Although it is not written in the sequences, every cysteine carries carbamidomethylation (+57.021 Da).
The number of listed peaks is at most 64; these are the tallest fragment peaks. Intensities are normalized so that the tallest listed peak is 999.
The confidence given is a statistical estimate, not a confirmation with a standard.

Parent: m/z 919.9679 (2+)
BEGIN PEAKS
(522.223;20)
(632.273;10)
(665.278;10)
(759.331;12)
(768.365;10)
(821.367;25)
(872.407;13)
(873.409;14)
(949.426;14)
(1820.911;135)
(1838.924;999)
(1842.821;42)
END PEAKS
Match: EDKYEEEIK[hydroxyisobutyryl]ILTDK
Match confidence: 0.25
Lower-ranked matches: EDKYEEEIKILTDK[hydroxyisobutyryl] [0.10]; other [0.65]
Same sequence; the site is what is uncertain.
Observed mass: 1837.921 Da
Annotated peaks for the leading candidate:
b5+: 665.28
parent+: 1838.92

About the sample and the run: The sample material stems from Mus musculus. The sample: material: kidney. The protease here was trypsin. The mass spectrometer was timsTOF Pro. Processing: isotope clusters collapsed and converted to charge 1; other peaks left as measured.